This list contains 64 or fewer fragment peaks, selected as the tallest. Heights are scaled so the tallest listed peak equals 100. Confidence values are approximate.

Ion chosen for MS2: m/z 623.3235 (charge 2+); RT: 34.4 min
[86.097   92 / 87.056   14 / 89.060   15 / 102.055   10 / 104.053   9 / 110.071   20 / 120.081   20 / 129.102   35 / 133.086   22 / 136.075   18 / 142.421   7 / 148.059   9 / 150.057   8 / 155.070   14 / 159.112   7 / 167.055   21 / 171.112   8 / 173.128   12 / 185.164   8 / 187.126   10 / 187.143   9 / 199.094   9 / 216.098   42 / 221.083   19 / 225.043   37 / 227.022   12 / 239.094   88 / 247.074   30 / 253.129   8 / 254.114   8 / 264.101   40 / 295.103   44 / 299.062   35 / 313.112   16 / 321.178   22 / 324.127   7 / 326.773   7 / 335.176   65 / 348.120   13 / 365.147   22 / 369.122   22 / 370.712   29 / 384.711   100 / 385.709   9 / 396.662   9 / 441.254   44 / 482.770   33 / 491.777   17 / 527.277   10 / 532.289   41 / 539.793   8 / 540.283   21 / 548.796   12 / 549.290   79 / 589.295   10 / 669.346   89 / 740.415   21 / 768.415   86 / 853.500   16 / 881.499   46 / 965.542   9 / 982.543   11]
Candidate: IRFDHVITNM (very strong)
Molecular formula: C55H88N16O15S
Calculated mass: 1244.6336 Da
Explained intensity: 57%
Bonds covered: 6 of 9
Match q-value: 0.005
Organism: Homo sapiens
Measured neutral mass: 1244.632 Da
Residues the ladder does not order: I1-D4
What each peak is:
| m/z | ion |
|---|---|
| 86.10 | immonium L/I |
| 87.06 | immonium N |
| 104.05 | immonium M |
| 110.07 | immonium H |
| 120.08 | immonium F |
| 150.06 | y1 |
| 216.10 | internal-TN |
| 247.07 | y2-NH3 |
| 264.10 | y2 |
| 335.18 | b5 2+ |
| 348.12 | y3-NH3 |
| 365.15 | y3 |
| 384.71 | b6 2+ |
| 441.25 | b7 2+ |
| 482.77 | b8-H2O 2+ |
| 491.78 | b8 2+ |
| 532.29 | b4 |
| 539.79 | b9-H2O 2+ |
| 540.28 | b9-NH3 2+ |
| 548.80 | b9 2+ |
| 669.35 | b5 |
| 740.42 | a6 |
| 768.42 | b6 |
| 853.50 | a7 |
| 881.50 | b7 |
| 982.54 | b8 |

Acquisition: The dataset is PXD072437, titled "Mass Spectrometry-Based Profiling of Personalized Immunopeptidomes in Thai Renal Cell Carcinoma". Derived from Homo sapiens. Recorded for this sample: material: kidney tumour tissue; clinical group: renal cell carcinoma; extract: HLA class I immunopeptides (W6/32 immunoprecipitation); fraction: 4. Enzyme field: none; sample not digested. These spectra were measured on Q Exactive HF.